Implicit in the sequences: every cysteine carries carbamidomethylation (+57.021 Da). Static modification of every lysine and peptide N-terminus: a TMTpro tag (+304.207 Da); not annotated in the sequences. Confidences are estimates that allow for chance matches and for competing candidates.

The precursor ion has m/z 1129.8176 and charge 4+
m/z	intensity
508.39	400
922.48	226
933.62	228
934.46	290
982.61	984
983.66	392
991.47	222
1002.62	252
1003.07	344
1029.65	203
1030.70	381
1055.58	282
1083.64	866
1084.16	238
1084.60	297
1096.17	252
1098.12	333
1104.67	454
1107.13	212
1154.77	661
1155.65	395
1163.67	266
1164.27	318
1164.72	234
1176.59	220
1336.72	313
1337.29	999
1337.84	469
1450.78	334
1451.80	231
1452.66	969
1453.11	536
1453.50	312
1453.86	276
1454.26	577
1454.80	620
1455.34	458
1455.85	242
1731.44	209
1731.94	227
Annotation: 508.39 -> y(2) +GK | 1055.58 -> y(4) +KD | 922.48 -> y(11)^2+ | 1002.62 -> y(12)^2+ +C | 933.62 -> b(6) | 1450.78 -> b(10) | 1107.13 -> b(14)^2+ | 1163.67 -> b(15)^2+ +L | 1336.72 -> b(17)^2+ +WC | 1154.77 -> b(15)-18^2+ | 1098.12 -> b(14)-18^2+ or y(20)-18^3+ | 1451.80 -> b(10) isotope
Candidate peptides:
* NNVVSDCLEDESNKLWCPTTENMDKDGK with an M+1 precursor	35%
* NN[Deamidated]VVSDCLEDESNKLWCPTTENMDKDGK	15%
* NNVVSDCLEDESNKLWCPTTEN[Deamidated]MDKDGK	15%
* N[Deamidated]NVVSDCLEDESNKLWCPTTENMDKDGK	10%
Observed mass: 4515.241 Da (M+1 peak)

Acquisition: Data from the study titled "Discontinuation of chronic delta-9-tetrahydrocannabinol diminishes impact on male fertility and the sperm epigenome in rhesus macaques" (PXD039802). Sample from Macaca mulatta. Experimental condition: run type: fraction series; material: seminal fluid; mixed conditions: pre-THC, moderate THC, heavy THC and post-discontinuation samples plus pooled reference. Protease used: trypsin. Note that the instrument was Orbitrap Fusion. Fragment tolerance: 0.5 m/z.